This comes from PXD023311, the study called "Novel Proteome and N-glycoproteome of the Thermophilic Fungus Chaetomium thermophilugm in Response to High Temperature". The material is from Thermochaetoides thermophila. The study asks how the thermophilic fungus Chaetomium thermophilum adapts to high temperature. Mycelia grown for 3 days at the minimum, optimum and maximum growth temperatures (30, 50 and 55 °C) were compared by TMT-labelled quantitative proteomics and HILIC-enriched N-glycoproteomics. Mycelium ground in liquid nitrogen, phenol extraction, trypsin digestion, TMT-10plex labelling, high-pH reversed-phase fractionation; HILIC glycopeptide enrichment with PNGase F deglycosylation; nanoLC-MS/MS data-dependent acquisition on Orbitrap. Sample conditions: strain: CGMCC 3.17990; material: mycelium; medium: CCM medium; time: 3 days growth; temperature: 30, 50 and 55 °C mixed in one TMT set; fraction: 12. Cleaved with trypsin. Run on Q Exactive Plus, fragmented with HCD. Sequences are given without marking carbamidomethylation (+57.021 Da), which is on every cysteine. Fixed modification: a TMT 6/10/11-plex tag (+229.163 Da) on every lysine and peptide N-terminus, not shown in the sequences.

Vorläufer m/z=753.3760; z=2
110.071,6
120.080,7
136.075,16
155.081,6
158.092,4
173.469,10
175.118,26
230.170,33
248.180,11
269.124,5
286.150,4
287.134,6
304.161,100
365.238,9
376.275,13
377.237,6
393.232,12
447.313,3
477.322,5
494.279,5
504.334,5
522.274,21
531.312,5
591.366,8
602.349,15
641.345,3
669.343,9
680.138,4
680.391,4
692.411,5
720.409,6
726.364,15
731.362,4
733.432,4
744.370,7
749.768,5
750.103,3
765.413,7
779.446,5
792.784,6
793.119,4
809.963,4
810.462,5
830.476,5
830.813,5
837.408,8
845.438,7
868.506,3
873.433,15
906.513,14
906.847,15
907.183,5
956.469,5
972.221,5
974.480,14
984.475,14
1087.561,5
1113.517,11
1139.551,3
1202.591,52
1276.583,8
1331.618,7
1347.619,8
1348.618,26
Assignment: YEFGFTLDER, 99%
Modified residues: only the fixed ones
Elemental formula: C67[13C]4H101N14[15N]O21
Theoretical neutral mass: 1504.7401 Da
Backbone bonds with an ion: 9 of 9
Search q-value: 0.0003
Organism: Chaetomium thermophilum
Precursor neutral mass: 1504.737 Da
Residues the ladder does not order: none
Matched peaks: [(175.118, "y1"), (304.161, "y2"), (837.408, "y7"), (984.475, "y8"), (1113.517, "y9"), (393.232, "b1"), (522.274, "b2"), (669.343, "b3"), (726.364, "b4"), (873.433, "b5"), (974.480, "b6"), (1087.561, "b7"), (1202.591, "b8"), (158.092, "y1-NH3"), (286.150, "y2-H2O"), (287.134, "y2-NH3"), (956.469, "b6-H2O"), (365.238, "a1"), (494.279, "a2"), (641.345, "a3"), (845.438, "a5"), (744.370, "parent-H2O^2"), (120.080, "imm. F"), (136.075, "imm. Y"), (230.170, "cleaved tag")]